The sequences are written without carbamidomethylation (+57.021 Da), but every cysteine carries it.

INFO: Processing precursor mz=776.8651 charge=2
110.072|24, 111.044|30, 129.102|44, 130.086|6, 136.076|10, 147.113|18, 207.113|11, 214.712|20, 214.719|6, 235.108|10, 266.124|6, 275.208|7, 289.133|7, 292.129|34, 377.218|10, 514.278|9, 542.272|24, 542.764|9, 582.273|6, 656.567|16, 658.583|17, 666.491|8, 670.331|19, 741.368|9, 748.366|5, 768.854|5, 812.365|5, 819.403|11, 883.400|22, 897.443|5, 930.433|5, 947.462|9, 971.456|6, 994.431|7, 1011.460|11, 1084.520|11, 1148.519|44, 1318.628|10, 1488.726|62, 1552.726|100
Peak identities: 147.11 [y1]; 275.21 [y2]; 582.27 [y4]; 812.37 [y6]; 883.40 [y7]; 1011.46 [y8]; 1148.52 [y9]; 1318.63 [y11]; 235.11 [b2]; 292.13 [b3]; 542.27 [b5]; 670.33 [b6]; 741.37 [b7]; 971.46 [b9]; 129.10 [y1-H2O]; 130.09 [y1-NH3]; 748.37 [y6-CH4SO]; 819.40 [y7-CH4SO]; 947.46 [y8-CH4SO]; 994.43 [y8-NH3]; 1084.52 [y9-CH4SO]; 207.11 [a2]; 514.28 [a5]; 1552.73 [precursor]; 266.12 [int HQ]; 289.13 [int CK]; 110.07 [imm H]; 136.08 [imm Y]
Hits:
1) AYGIHQATEM[+15.9949]CKK: 99%
Modified residues: oxidation on M10; Precursor mass error: -1.1 ppm; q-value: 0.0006; Neutral mass: 1551.716 Da

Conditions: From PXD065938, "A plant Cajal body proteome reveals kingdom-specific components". The sample material stems from Nicotiana benthamiana. Recorded for this sample: material: leaf; extract: streptavidin-enriched biotinylated proteins; treatment: biotin labelling; method: Q Exactive HF, top7; pooled peak list. Protease: trypsin. Processing: isotope clusters collapsed and converted to charge 1; other peaks left as measured.